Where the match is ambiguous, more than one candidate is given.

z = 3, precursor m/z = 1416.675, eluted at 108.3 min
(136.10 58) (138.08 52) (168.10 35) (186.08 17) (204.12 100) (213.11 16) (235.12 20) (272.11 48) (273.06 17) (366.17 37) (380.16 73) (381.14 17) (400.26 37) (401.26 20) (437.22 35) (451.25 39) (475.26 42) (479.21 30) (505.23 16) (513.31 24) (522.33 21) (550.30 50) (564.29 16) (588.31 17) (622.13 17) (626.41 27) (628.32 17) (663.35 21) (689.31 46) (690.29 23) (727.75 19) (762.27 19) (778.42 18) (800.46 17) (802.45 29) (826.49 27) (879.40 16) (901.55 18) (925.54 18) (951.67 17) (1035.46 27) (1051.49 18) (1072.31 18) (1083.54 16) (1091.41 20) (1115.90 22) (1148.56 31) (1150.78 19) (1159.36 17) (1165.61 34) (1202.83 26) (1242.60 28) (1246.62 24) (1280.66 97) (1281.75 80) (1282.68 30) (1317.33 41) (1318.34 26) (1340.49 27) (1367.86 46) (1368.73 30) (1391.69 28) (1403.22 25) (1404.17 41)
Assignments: y4 at 475.26, y5 at 588.31, y6 at 689.31, y7 at 802.45, y8 at 901.55, y17++ at 951.67, y20++ at 1115.90, y23++ at 1246.62, y27++ at 1404.17, b3 at 380.16, b4 at 479.21, b5 at 550.30, b6 at 663.35, b7 at 778.42, b8 at 925.54, y10-H2O at 1051.49, y21-H2O++ at 1150.78, a5 at 522.33, y8++ or a4 at 451.25, Imm-Y at 136.10, b3 M+1 at 381.14, y6 M+1 at 690.29
Possible sequences:
1. LCYVALDFEQEMATAASSSSLEKSYELPDGQ(-17.03)VITIGNER (70%)

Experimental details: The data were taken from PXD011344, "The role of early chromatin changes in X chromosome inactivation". Organism: Mus musculus. Proteins were digested with trypsin. The instrument was Orbitrap Fusion, and the fragmentation method was HCD. Fragments were measured at unit resolution, so match them within 0.5 m/z.